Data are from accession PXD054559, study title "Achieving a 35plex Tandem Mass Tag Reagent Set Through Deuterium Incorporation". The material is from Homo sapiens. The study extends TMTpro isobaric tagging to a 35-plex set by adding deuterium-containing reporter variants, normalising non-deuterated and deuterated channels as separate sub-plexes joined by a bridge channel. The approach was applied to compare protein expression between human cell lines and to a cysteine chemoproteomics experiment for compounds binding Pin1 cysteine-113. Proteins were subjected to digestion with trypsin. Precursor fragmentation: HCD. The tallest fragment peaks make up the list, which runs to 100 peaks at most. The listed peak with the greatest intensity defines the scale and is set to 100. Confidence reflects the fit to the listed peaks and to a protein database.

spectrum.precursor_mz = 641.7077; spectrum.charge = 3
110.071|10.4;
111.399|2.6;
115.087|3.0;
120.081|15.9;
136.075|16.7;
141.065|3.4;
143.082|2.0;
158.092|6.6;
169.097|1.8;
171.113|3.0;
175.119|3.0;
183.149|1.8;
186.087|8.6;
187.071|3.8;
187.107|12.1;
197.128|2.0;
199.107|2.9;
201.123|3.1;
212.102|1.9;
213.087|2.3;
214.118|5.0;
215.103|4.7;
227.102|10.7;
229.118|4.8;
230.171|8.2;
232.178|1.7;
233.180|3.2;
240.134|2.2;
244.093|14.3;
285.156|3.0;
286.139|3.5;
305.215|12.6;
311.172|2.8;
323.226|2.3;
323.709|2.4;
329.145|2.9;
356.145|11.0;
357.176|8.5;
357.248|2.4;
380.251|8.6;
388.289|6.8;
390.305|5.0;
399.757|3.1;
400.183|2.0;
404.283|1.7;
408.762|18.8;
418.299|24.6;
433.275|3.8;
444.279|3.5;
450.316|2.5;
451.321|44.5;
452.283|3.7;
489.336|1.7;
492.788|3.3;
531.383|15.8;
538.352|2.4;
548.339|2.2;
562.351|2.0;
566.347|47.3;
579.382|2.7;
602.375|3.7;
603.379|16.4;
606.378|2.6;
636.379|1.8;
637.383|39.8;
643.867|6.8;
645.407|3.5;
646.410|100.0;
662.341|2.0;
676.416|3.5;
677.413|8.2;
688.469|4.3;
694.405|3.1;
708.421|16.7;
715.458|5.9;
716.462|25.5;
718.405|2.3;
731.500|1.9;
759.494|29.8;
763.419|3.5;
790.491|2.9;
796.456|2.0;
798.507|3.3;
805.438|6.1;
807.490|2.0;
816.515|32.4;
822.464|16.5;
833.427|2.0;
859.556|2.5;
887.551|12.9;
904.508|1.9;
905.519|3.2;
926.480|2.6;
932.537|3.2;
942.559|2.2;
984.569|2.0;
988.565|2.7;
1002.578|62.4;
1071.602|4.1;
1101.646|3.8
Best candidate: (tmtpro)-LLDLGADVNAADK(tmtpro)
How sure: very high
Modifications: a TMTpro tag on the N-terminus and a TMTpro tag on K13
Chemical formula: C72[13C]14H145N17[15N]4O27
Calculated mass: 1922.0970 Da
Error: +2.2 ppm
Explained intensity: 66%
Backbone bonds with an ion: 12 of 12
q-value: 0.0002
Observed mass: 1922.101 Da
Annotated peaks:
646.410 b3
1002.578 b7
566.347 y2
451.321 y1
637.383 y3
816.515 b5
759.494 b4
418.299 b1
708.421 y4
822.464 y5
531.383 b2
244.093 GAD internal
887.551 b6
305.215 cleaved tag
187.107 DV-CO internal
186.087 NA internal
357.176 DLGA internal
158.092 NA-CO internal
805.438 y5-NH3
390.305 a1
214.118 VN internal
229.118 LD internal
215.103 DV internal
1101.646 b8
187.071 AD internal
286.139 DLG internal
798.507 b5-H2O
201.123 LD-CO internal
115.087 AA-CO internal
171.113 LG internal
285.156 VNA internal
329.145 DVN internal
859.556 a6
548.339 y2-H2O
984.569 b7-H2O
400.183 ADVN internal
143.082 AA internal
731.500 a4
904.508 y6-NH3